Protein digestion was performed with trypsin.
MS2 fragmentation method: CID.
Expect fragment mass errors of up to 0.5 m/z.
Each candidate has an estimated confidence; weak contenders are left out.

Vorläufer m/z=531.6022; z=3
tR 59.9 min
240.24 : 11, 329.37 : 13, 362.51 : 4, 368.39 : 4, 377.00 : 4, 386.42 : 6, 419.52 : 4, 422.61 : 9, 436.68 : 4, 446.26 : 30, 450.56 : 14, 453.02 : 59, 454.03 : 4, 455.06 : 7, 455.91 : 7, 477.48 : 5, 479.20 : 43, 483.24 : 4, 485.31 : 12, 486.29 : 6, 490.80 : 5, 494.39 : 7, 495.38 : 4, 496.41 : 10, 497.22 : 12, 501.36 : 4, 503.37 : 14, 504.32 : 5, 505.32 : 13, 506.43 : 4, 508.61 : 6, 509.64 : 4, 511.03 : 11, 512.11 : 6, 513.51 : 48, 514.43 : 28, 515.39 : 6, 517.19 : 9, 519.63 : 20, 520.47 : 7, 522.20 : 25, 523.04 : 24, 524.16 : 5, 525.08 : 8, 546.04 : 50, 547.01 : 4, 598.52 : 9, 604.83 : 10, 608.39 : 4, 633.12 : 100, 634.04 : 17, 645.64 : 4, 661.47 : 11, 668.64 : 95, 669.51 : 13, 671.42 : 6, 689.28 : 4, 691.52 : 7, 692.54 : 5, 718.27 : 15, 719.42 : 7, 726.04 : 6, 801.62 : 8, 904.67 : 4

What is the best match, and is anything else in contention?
{"GTVAC[Propionamide]GEPPVVEHAR": "90%"}

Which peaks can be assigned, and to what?
mz,ion
240.24,b3-H2O
329.37,b4
422.61,y11^3+
446.26,y12^3+
453.02,y8^2+
479.20,y13^3+
485.31,b5-H2O
503.37,b5
504.32,b5 isotope
517.19,y9^2+
546.04,y10^2+
633.12,y11^2+
668.64,y12^2+
689.28,b7
718.27,y13^2+

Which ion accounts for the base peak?
The signal at m/z 633.12 is annotated y11^2+: the last 11 residues (CGEPPVVEHAR), charge 2+.